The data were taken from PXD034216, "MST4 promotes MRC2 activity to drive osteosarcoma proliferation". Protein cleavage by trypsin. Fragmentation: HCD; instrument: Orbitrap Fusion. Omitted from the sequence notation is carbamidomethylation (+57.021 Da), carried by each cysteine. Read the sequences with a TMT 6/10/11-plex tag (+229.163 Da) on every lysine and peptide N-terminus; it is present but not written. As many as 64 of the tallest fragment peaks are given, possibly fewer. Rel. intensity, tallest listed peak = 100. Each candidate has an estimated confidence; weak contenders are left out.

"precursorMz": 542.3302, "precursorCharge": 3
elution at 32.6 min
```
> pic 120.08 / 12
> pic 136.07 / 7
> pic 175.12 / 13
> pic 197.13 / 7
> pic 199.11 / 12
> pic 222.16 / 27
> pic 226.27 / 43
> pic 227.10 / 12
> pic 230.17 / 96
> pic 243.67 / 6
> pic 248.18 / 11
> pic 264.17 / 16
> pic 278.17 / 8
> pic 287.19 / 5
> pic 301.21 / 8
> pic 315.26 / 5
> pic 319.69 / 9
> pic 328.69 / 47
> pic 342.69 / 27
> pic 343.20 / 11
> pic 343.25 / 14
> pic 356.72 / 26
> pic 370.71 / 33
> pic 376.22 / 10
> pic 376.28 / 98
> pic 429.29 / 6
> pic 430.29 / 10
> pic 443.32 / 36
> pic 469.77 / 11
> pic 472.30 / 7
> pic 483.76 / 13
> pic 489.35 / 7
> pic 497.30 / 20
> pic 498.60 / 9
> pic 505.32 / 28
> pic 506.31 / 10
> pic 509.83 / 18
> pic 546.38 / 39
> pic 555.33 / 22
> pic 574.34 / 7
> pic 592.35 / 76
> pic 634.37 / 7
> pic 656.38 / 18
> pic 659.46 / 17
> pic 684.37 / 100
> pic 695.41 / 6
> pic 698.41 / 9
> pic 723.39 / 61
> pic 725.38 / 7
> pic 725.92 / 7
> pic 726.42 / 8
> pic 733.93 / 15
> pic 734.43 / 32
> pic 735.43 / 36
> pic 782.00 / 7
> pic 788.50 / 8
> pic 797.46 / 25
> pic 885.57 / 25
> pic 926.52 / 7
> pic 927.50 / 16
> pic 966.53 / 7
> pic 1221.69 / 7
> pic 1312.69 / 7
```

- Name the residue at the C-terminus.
  It is lysine (K).

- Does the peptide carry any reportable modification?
  None.

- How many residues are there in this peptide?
  It has 10 residues.

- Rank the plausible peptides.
  1. QRPEPELGLK: 99%

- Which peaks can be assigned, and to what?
  376.28 [y1], 230.17 [cleaved tag], 723.39 [b4-NH3], 546.38 [y3], 370.71 [b4^2], 885.57 [y6], 497.30 [b2-NH3], 659.46 [y4], 483.76 [b6^2], 788.50 [y5], 966.53 [b6], 489.35 [y2], 634.37 [y9^2]

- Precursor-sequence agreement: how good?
  From the calculated m/z, 542.3311, an error of -1.6 ppm follows.

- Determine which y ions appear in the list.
  y1, y2, y3, y4, y5, y6 and y9.

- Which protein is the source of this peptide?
  Solute carrier family 38 member 10 (SLC38A10, Q9HBR0), residues 1014 to 1023.